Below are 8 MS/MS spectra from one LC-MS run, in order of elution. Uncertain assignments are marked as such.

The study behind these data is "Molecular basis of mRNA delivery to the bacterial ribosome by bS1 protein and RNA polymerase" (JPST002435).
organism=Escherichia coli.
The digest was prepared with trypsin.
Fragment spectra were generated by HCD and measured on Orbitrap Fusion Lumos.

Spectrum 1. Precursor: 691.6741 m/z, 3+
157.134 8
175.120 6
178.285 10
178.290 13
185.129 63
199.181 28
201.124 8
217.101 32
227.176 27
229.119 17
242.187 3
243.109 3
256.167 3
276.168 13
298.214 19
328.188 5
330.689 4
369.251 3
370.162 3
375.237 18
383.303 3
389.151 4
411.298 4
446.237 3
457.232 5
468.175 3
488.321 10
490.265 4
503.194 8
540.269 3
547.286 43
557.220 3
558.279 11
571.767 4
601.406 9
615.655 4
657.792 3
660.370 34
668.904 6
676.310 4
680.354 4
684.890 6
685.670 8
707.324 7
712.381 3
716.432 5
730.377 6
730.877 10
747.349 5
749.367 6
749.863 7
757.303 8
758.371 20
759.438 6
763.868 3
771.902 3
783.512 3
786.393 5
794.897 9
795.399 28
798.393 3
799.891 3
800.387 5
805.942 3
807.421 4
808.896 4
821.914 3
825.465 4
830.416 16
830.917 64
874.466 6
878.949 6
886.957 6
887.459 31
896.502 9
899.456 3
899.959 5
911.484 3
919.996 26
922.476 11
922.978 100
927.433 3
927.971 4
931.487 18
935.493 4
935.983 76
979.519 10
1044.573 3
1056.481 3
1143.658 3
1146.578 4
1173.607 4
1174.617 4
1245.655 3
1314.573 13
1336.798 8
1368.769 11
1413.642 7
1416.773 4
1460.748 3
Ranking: {"VEVETPE(+14.02)ENTGDVIGDLSR": "fair", "VEVETPEE(+14.02)NTGDVIGDLSR": "speculative"}
The site of the modification is ambiguous.
Species: Escherichia coli
Labelled peaks under the best match:
175.120,y1
201.124,a2
229.119,b2
328.188,b3
330.689,y6^2
370.162,int(PE(+14.02)E)
375.237,y3
457.232,b4
490.265,y4
540.269,b5-H2O
547.286,y5
558.279,b5
660.370,y6
685.670,precursor-H2O^3
749.367,y14-H2O^2
749.863,y14-NH3^2
758.371,y14^2
759.438,y7
798.393,b7
799.891,y15-H2O^2
800.387,y15-NH3^2
808.896,y15^2
874.466,y8
927.433,b8
931.487,y9
1146.578,y11
1314.573,b12
1413.642,b13

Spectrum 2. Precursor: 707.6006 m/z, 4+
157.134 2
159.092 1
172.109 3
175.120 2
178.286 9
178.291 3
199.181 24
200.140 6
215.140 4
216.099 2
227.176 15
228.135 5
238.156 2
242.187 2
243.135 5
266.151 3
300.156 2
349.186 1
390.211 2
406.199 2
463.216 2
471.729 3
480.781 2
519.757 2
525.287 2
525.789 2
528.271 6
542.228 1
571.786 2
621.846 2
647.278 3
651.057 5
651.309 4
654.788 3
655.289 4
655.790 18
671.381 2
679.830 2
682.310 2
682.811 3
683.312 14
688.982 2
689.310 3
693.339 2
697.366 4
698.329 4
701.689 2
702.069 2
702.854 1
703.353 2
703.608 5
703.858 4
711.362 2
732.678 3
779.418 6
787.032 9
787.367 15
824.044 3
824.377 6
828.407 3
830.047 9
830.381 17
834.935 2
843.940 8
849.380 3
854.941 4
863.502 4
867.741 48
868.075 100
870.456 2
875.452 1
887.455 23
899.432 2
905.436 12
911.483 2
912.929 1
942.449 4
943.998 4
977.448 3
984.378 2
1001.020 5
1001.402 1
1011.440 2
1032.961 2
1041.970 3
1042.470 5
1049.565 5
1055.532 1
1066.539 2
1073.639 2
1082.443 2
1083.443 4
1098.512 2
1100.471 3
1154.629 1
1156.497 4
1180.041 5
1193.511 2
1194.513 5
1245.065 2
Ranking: {"LLLEYLEEKYE(+14.02)EHLYERDEGDK": "speculative", "LLLEYLEEKYEE(+14.02)HLYERDEGDK": "speculative"}
The site of the modification is ambiguous.
Labelled peaks under the best match:
199.181,a2
227.176,b2
406.199,int(LEY)
651.057,y20^4
651.309,y20^4 iso1
732.678,y17^3
787.032,y18^3
787.367,y18^3 iso1
830.047,y19^3
830.381,y19^3 iso1
867.741,y20^3
868.075,y20^3 iso1
905.436,y21^3
912.929,y14^2
977.448,y15^2
1011.440,y8
1032.961,y16-H2O^2
1041.970,y16^2
1042.470,y16^2 iso1
1098.512,y17^2
1180.041,y18^2

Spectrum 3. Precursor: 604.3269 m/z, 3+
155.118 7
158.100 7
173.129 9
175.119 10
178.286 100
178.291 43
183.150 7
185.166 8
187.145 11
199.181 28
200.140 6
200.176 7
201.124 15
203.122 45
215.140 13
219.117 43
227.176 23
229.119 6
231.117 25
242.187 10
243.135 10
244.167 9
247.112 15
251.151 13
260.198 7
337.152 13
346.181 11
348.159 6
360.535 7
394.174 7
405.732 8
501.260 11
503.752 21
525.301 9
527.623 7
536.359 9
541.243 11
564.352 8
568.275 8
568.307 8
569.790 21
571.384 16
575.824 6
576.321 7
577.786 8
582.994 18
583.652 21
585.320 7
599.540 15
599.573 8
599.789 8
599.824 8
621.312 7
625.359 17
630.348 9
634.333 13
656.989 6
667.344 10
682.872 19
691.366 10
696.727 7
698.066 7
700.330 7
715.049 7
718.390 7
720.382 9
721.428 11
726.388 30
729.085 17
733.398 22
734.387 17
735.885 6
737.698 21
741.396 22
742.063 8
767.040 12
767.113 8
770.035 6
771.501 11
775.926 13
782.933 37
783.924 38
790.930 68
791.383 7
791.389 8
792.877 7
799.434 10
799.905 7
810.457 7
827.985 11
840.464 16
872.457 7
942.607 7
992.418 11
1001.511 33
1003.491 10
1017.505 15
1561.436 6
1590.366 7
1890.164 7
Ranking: not identified

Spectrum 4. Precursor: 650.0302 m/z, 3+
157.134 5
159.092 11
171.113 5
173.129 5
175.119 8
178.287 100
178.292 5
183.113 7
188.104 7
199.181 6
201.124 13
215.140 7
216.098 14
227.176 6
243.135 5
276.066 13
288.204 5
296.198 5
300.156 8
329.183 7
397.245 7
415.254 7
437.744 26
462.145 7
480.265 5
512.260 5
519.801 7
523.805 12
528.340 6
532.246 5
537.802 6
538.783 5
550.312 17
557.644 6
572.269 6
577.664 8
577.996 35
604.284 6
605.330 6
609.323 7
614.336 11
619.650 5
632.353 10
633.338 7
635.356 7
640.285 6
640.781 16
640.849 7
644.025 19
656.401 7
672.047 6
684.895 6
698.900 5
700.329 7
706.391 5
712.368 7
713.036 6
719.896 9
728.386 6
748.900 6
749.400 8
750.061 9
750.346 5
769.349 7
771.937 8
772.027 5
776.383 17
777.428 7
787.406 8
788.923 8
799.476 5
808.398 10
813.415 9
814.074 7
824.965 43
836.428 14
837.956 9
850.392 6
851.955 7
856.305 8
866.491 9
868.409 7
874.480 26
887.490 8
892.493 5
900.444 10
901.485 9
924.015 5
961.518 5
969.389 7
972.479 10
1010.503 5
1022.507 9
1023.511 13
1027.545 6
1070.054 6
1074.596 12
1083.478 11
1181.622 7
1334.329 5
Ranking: no confident match

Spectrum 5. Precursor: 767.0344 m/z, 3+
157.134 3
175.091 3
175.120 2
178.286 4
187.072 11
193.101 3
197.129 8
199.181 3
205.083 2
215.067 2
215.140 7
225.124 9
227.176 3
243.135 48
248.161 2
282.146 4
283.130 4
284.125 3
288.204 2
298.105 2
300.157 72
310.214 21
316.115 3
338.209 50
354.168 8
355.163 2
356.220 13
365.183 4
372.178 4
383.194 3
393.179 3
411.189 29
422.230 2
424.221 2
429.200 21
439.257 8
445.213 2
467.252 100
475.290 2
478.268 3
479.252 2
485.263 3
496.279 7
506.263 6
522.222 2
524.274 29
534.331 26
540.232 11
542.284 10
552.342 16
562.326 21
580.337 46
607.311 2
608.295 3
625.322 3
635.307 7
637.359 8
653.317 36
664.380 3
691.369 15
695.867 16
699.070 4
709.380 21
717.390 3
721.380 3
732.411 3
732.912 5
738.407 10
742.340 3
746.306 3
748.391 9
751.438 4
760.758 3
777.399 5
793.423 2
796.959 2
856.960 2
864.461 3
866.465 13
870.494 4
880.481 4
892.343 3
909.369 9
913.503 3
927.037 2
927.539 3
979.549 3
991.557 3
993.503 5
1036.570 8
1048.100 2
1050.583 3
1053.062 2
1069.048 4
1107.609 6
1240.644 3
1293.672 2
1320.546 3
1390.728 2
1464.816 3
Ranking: unidentified

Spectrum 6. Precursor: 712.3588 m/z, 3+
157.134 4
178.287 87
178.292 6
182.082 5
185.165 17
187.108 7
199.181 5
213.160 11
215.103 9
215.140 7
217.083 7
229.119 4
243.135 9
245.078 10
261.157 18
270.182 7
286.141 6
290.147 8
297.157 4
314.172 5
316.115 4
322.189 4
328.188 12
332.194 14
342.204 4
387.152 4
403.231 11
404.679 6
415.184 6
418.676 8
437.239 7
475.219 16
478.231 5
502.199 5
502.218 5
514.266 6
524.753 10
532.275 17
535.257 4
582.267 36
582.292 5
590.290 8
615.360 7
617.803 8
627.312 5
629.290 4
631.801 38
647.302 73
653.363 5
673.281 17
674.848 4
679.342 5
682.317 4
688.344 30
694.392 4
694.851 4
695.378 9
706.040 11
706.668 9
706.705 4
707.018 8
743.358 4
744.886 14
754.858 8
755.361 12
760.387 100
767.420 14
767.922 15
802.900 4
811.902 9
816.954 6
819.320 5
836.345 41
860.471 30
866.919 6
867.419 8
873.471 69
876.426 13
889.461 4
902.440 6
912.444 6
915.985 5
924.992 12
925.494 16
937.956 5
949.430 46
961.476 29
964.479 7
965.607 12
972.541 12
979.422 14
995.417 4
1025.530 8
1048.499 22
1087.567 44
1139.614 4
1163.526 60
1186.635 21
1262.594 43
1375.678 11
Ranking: {"KDE(+14.02)DGNYLVDVILDEAANK": "tentative", "KD(+14.02)EDGNYLVDVILDEAANK": "speculative", "KDED(+14.02)GNYLVDVILDEAANK": "speculative", "K(+14.02)DEDGNYLVDVILDEAANK": "speculative"}
The site of the modification is ambiguous.
Species: Escherichia coli
Labelled peaks under the best match:
185.165,int(LV-CO)
187.108,int(VD-CO)
213.160,int(LV)
215.103,int(VD)
217.083,int(DE-CO)
229.119,int(LD)
245.078,int(DE)
261.157,y2
314.172,int(VDV)
316.115,int(E(+14.02)DG)
328.188,int(LVD)
332.194,y3
342.204,int(ILD)
387.152,int(DEAA)
403.231,y4
418.676,b7^2
437.239,y8^2
475.219,b8^2
502.218,b4
514.266,y5-H2O
524.753,b9^2
532.275,y5
582.267,b10^2
629.290,y6-H2O
631.801,b11^2
647.302,y6
673.281,b6
679.342,b12-H2O^2
688.344,b12^2
743.358,y7-NH3
744.886,b13^2
760.387,y7
819.320,b7-NH3
836.345,b7
866.919,b15^2
867.419,b15^2 iso1
873.471,y8
902.440,b16^2
937.956,b17^2
949.430,b8
972.541,y9
1048.499,b9
1087.567,y10
1163.526,b10
1186.635,y11
1262.594,b11
1375.678,b12

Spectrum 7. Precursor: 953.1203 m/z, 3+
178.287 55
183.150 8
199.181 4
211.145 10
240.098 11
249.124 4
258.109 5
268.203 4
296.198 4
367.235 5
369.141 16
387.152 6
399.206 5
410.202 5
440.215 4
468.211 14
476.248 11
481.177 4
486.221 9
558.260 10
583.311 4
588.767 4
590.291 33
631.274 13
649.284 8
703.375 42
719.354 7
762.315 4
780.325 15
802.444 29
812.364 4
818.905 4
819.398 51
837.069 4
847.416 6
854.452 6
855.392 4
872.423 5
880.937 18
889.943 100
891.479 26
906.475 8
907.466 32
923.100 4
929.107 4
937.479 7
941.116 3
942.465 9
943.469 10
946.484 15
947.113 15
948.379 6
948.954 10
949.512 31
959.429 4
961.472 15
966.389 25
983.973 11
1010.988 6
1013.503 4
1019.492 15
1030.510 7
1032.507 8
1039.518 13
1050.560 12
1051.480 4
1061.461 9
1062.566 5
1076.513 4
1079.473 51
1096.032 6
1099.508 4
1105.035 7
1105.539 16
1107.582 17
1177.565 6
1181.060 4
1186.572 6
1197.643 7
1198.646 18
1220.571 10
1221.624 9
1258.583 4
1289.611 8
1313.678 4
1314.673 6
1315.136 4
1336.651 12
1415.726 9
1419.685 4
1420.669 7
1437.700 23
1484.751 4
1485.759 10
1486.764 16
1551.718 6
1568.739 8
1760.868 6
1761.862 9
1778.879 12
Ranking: {"EQEVYMGEIPLMTDNGTFVINGTE(+14.02)R": "fair"}
Labelled peaks:
183.150,int(IP-CO)
211.145,int(IP)
240.098,b2-H2O
249.124,int(TF)
258.109,b2
369.141,b3-H2O
387.152,b3
468.211,b4-H2O
476.248,y4
481.177,int(YMGE)
486.221,b4
558.260,int(PLMTD)
590.291,y5
631.274,b5-H2O
649.284,b5
703.375,y6
719.354,y13^2
762.315,b6-H2O
780.325,b6
802.444,y7
880.937,y16-H2O^2
889.943,y16^2
937.479,y17-H2O^2
946.484,y17^2
947.113,precursor-H2O^3
948.379,b8-H2O
949.512,y8
966.389,b8
1030.510,y19-H2O^2
1039.518,y19^2
1050.560,y9
1051.480,a9
1061.461,b9-H2O
1079.473,b9
1096.032,y20-H2O^2
1105.035,y20^2
1105.539,y20^2 iso1
1107.582,y10
1177.565,y21-H2O^2
1186.572,y21^2
1221.624,y11
1289.611,b11
1336.651,y12
1419.685,y13-H2O
1437.700,y13
1551.718,y14-NH3
1568.739,y14
1760.868,y16-H2O
1761.862,y16-NH3
1778.879,y16

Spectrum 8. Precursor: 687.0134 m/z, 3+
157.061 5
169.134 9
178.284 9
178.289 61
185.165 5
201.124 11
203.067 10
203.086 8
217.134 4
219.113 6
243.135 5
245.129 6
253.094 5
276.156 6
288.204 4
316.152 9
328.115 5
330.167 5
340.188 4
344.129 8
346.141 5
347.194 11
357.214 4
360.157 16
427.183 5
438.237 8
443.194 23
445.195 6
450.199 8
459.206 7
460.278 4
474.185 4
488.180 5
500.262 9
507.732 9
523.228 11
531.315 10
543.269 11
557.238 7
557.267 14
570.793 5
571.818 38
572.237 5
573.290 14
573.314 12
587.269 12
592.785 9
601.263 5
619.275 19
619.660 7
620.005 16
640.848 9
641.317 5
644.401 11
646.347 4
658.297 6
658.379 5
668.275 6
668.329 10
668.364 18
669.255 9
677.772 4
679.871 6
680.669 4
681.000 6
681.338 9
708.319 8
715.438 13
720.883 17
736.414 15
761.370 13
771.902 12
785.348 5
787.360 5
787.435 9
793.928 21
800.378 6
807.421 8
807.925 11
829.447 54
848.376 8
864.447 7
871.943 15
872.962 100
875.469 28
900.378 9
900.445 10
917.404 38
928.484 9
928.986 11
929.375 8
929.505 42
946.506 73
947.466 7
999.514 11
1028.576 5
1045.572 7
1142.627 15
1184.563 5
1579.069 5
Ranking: no peptide assigned